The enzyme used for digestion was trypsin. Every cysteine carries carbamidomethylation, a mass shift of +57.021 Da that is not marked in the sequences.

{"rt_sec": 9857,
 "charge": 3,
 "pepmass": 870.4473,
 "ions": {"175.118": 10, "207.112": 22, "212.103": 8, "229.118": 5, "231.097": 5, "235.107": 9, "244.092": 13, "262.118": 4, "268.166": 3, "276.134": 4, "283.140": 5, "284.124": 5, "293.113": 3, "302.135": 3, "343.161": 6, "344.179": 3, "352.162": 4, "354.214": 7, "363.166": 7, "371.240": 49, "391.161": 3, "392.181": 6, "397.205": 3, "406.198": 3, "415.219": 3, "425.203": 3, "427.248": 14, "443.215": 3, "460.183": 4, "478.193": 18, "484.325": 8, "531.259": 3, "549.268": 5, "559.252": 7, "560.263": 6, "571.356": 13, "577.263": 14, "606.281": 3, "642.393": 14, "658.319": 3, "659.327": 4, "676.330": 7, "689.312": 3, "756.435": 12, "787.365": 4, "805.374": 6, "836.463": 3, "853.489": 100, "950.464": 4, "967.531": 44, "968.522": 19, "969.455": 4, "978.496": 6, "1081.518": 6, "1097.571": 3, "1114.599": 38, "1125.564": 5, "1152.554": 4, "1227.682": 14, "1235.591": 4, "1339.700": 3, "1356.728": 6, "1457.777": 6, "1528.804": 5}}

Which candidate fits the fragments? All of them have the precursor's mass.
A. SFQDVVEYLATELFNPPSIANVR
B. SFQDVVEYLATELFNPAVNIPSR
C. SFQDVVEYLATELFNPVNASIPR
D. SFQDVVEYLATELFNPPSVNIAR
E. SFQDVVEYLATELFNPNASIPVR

E fits best.

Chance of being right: 99%
Fragment ions:
175.118  y1
371.240  y3
484.325  y4
571.356  y5
642.393  y6
756.435  y7
853.489  y8
427.248  y8^2
967.531  y9
1114.599  y10
1227.682  y11
1356.728  y12
1457.777  y13
1528.804  y14
235.107  b2
363.166  b3
478.193  b4
577.263  b5
676.330  b6
805.374  b7
1081.518  b9
1152.554  b10
354.214  y3-NH3
836.463  y8-NH3
1097.571  y10-NH3
1339.700  y12-NH3
460.183  b4-H2O
559.252  b5-H2O
658.319  b6-H2O
787.365  b7-H2O
1235.591  b11-H2O
207.112  a2
549.268  a5
212.103  internal-NP
229.118  internal-VE
231.097  internal-TE
244.092  internal-QD
262.118  internal-FN
276.134  internal-FQ
283.140  internal-PNA
284.124  internal-ATE-H2O
293.113  internal-EY
302.135  internal-ATE
343.161  internal-QDV
344.179  internal-TEL
391.161  internal-FQD
392.181  internal-VEY
406.198  internal-EYL
415.219  internal-LATE
443.215  internal-DVVE